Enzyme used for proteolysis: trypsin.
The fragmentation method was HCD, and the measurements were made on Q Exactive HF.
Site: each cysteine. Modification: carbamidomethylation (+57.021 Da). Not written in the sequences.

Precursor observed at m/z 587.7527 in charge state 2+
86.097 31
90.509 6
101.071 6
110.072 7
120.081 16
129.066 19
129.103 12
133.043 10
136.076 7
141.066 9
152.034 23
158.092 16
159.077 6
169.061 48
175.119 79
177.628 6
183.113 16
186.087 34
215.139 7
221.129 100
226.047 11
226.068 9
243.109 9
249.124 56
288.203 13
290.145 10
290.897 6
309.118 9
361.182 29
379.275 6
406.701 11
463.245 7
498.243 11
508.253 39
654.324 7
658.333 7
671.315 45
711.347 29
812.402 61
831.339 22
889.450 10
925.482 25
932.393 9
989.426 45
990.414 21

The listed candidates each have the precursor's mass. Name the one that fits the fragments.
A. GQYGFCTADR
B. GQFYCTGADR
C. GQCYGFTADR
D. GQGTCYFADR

D, GQGTCYFADR.

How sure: secure
Peak identities: 175.119: y1 | 290.145: y2 | 361.182: y3 | 508.253: y4 | 671.315: y5 | 831.339: y6 | 932.393: y7 | 186.087: b2 | 243.109: b3 | 169.061: b2-NH3 | 158.092: a2 | 141.066: int GT-H2O | 159.077: int GT | 101.071: imm(Q) | 120.081: imm(F) | 133.043: imm(C(cam)) | 136.076: imm(Y)